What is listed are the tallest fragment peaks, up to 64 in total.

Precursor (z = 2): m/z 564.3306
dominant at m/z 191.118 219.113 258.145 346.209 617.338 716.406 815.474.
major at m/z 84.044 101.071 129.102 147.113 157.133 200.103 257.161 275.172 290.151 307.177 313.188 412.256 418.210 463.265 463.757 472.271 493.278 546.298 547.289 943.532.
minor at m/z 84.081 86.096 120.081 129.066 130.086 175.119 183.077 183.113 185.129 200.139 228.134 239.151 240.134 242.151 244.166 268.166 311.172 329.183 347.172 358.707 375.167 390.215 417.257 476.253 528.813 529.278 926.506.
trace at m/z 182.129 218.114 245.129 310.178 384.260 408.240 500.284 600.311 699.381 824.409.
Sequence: ALQVVAENKR
Confidence: 99%
Lower-ranked matches: none found
Molecular formula: C48H86N16O15 | Calculated monoisotopic mass: 1126.6459 Da | Precursor mass error: +0.7 ppm | Matched intensity: 46% | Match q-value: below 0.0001 | From protein: Uncharacterized protein (KIW84_041391, A0A9D5AL90) | Location: 35-44 | Organism: Pisum sativum | Observed mass: 1126.647 Da | Stretches of unproven order: N8-K9
Peak annotations:
175.119  y1
417.257  y3
546.298  y4
617.338  y5
716.406  y6
358.707  y6^2
815.474  y7
408.240  y7^2
943.532  y8
472.271  y8^2
528.813  y9^2
185.129  b2
313.188  b3
412.256  b4
529.278  y4-NH3
600.311  y5-NH3
699.381  y6-NH3
926.506  y8-NH3
463.265  y8-H2O^2
463.757  y8-NH3^2
157.133  a2
384.260  a4
200.139  internal QV-CO
228.134  internal QV
242.151  internal LQ
84.044  E-H2O immonium
84.081  K-NH3 immonium
86.096  L/I immonium
101.071  Q immonium

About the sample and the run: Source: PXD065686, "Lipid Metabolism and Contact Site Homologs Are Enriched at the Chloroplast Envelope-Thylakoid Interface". Organism(s): Lathyrus oleraceus. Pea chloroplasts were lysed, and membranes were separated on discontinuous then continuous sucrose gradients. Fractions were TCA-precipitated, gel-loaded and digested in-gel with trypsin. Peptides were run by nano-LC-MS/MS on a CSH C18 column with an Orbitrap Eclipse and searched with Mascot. Sample conditions: material: chloroplast membrane fraction; extract: sucrose gradient membrane fraction, in-gel tryptic digest. Digestion enzyme: trypsin. Instrument | Orbitrap Eclipse.